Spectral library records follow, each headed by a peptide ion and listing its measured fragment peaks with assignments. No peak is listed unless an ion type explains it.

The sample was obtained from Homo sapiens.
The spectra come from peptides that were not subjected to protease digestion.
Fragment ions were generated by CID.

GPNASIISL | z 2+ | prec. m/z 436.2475
• Peak: 132.102 / 5 [y1]
• Peak: 201.124 / 10 [y2-H2O]
• Peak: 219.134 / 68 [y2]
• Peak: 227.175 / 3 [int(II)]
• Peak: 269.124 / 3 [b3]
• Peak: 314.207 / 4 [y3-H2O]
• Peak: 323.134 / 3 [b4-NH3]
• Peak: 332.218 / 46 [y3]
• Peak: 340.161 / 26 [b4]
• Peak: 409.183 / 13 [b5-H2O]
• Peak: 410.166 / 35 [b5-NH3]
• Peak: 445.302 / 58 [y4]
• Peak: 522.268 / 6 [b6-H2O]
• Peak: 532.334 / 30 [y5]
• Peak: 540.278 / 60 [b6]
• Peak: 635.354 / 8 [b7-H2O]
• Peak: 636.337 / 7 [b7-NH3]
• Peak: 653.362 / 100 [b7]
• Peak: 699.403 / 4 [y7-H2O]
• Peak: 722.385 / 4 [b8-H2O]
• Peak: 740.393 / 24 [b8]
Match confidence: 0.99

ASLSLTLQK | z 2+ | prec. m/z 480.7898
• Peak: 254.149 / 36 [b3-H2O]
• Peak: 331.198 / 17 [a4]
• Peak: 341.181 / 17 [b4-H2O]
• Peak: 359.192 / 23 [b4]
• Peak: 371.227 / 76 [y3-NH3]
• Peak: 388.255 / 17 [y3]
• Peak: 392.750 / 22 [y7-H2O²⁺]
• Peak: 401.755 / 65 [y7²⁺]
• Peak: 454.267 / 28 [b5-H2O]
• Peak: 489.306 / 66 [y4]
• Peak: 602.388 / 44 [y5]
• Peak: 686.406 / 13 [b7]
• Peak: 689.420 / 100 [y6]
• Peak: 796.459 / 18 [b8-H2O]
• Peak: 802.502 / 33 [y7]
• Peak: 814.464 / 24 [b8]
Match confidence: 0.99

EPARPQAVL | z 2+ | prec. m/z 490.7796
• Peak: 171.113 / 1 [int(AV)]
• Peak: 213.160 / 7 [y2-H2O]
• Peak: 227.102 / 2 [b2]
• Peak: 231.170 / 6 [y2]
• Peak: 302.208 / 3 [y3]
• Peak: 366.693 / 30 [b7-H2O²⁺]
• Peak: 396.223 / 2 [int(PQAV)]
• Peak: 416.227 / 100 [b8-H2O²⁺]
• Peak: 425.233 / 22 [b8²⁺]
• Peak: 436.230 / 20 [b4-H2O]
• Peak: 527.321 / 17 [y5]
• Peak: 661.342 / 8 [b6-H2O]
• Peak: 683.421 / 5 [y6]
• Peak: 732.379 / 52 [b7-H2O]
• Peak: 831.448 / 53 [b8-H2O]
• Peak: 849.459 / 2 [b8]
Match confidence: 0.99

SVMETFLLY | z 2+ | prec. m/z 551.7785
• Peak: 182.081 / 20 [y1]
• Peak: 295.165 / 14 [y2]
• Peak: 408.250 / 21 [y3]
• Peak: 447.191 / 25 [b4]
• Peak: 530.231 / 23 [b5-H2O]
• Peak: 656.366 / 34 [y5]
• Peak: 677.302 / 13 [b6-H2O]
• Peak: 695.307 / 21 [b6]
• Peak: 808.392 / 22 [b7]
• Peak: 903.467 / 26 [b8-H2O]
• Peak: 921.477 / 100 [b8]
Match confidence: 0.95